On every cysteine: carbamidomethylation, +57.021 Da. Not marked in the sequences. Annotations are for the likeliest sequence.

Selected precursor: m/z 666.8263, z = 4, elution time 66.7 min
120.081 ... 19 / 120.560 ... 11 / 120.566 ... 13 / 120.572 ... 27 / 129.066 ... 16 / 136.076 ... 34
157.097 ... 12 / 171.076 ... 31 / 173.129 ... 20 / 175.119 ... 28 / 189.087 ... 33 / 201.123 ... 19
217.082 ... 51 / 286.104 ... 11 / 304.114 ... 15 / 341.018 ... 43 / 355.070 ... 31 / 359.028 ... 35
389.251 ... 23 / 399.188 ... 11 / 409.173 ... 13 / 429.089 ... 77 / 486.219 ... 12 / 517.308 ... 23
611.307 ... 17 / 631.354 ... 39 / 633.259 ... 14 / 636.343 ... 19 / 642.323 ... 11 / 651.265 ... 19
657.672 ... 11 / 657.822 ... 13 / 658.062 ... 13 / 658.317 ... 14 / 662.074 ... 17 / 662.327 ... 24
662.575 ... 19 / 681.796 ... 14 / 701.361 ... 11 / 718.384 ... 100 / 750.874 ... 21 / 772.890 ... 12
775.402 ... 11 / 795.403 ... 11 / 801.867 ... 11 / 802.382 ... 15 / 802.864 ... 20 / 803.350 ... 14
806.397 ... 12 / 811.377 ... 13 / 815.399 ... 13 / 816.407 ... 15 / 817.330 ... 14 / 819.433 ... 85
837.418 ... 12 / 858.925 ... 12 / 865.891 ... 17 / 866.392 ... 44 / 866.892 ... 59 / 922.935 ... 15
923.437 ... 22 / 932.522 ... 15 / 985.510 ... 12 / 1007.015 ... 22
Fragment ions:
* 175.119 = y1 +R
* 389.251 = y3 +TL
* 517.308 = y4 +Q
* 631.354 = y5 +N
* 718.384 = y6 +S
* 819.433 = y7 +T
* 932.522 = y8 +L
* 858.925 = y14++
* 217.082 = b2 +TD
* 304.114 = b3 +S
* 651.265 = b6 +LSM[Oxidation]
* 701.361 = y6-NH3
* 286.104 = b3-H2O
* 399.188 = b4-H2O
* 486.219 = b5-H2O
* 633.259 = b6-H2O
* 189.087 = a2
* 662.327 = parent-H2O++++
* 173.129 = int(SL-CO)
* 201.123 = int(SL)
* 136.076 = imm Y
* 662.575 = parent-H2O++++ 13C
Possible sequences:
  TDSLSM[Oxidation]PSIQYVLEQLTSNQTLR with an aluminium ion in place of three protons (+23.958 Da); the site is not settled (fairly high, 90%)
From protein: Condensin complex subunit dpy-26 (dpy-26, G5EGE9)

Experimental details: The origin of the sample is Caenorhabditis elegans. Conditions of this sample: treatment: BS3 cross-linking; dose: 0.5 mM BS3; extract: in-gel trypsin digest of cross-linked bands. Protease: trypsin. Spectrometer: Orbitrap Ascend.